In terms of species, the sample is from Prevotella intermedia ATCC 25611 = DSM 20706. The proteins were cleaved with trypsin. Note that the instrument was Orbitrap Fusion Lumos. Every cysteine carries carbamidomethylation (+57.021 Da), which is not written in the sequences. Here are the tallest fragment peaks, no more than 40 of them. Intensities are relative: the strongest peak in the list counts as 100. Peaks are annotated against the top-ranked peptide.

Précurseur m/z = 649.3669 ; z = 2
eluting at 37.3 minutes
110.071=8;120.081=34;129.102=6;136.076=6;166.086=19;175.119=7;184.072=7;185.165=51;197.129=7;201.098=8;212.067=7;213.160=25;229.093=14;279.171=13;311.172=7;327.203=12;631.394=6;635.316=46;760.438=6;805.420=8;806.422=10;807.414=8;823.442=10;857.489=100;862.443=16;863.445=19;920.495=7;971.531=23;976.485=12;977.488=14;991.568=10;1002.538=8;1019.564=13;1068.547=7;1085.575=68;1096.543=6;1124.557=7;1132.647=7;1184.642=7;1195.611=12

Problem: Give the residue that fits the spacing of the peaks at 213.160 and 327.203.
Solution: They sit 114.043 apart, and that matches asparagine (N) (residue mass 114.043).

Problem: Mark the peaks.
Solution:
ion	m/z
imm(F)	120.081
y1+	166.086
a2+	185.165
int(PV)	197.129
int(NN-CO)	201.098
b2+	213.160
int(NN)	229.093
y2+	279.171
b3+	327.203
y5+	631.394
y6+	760.438
b7-NH3+	806.422
b7+	823.442
y7+	857.489
b8+	920.495
y8+	971.531
a9+	991.568
b9-NH3+	1002.538
b9+	1019.564
y9-NH3+	1068.547
y9+	1085.575
b10+	1132.647
y10+	1184.642

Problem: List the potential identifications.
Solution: IVNNPERPVLF
Confidence: 99%

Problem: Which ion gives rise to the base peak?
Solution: For m/z 857.489, the assignment is y7+: the last 7 residues (PERPVLF), charge 1+.

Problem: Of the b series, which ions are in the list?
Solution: b2, b3, b7, b8, b9 and b10.